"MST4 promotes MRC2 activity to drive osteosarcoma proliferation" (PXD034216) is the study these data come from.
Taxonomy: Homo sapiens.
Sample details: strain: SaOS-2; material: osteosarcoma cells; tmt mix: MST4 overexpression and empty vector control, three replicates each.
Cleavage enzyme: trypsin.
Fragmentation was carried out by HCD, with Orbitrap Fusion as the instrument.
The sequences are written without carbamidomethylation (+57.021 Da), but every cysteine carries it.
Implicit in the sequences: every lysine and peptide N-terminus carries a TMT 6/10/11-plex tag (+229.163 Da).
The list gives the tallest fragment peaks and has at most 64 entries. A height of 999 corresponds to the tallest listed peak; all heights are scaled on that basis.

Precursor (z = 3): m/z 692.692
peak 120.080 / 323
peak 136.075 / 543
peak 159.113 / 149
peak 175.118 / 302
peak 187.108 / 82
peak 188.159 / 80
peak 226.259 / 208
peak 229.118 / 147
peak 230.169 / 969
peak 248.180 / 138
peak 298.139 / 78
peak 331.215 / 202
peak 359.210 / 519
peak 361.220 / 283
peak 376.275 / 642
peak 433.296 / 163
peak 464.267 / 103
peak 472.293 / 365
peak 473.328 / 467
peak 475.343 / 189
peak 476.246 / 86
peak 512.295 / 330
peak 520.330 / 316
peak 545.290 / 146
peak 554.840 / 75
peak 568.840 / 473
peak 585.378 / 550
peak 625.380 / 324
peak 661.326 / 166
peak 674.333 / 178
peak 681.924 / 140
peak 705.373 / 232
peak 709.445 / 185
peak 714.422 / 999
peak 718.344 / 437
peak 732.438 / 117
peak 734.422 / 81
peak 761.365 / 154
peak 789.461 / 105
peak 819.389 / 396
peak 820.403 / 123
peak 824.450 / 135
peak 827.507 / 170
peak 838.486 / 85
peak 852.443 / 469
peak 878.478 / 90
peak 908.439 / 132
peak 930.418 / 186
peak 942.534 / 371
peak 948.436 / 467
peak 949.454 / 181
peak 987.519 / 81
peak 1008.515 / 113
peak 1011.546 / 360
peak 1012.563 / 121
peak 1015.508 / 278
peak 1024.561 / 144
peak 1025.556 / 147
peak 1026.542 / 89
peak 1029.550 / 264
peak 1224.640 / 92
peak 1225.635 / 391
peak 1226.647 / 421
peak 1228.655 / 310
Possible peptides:
1) ELLELDSVETGGQDSVR (very high)
Molecular formula: C84[13C]4H147N22[15N]O34; Matched intensity: 43%; Protein's organism: Homo sapiens; Neutral mass: 2075.054 Da; Residues whose order the peaks leave open: G12-Q13, S15-V16
Peak assignments: 175.118: y1; 230.169: cleaved tag; 331.215: a1; 359.210: b1; 361.220: y3; 472.293: b2; 476.246: y4; 585.378: b3; 661.326: y6; 714.422: b4; 718.344: y7; 819.389: y8; 827.507: b5; 930.418: y9-H2O; 942.534: b6; 948.436: y9; 1011.546: b7-H2O; 1029.550: b7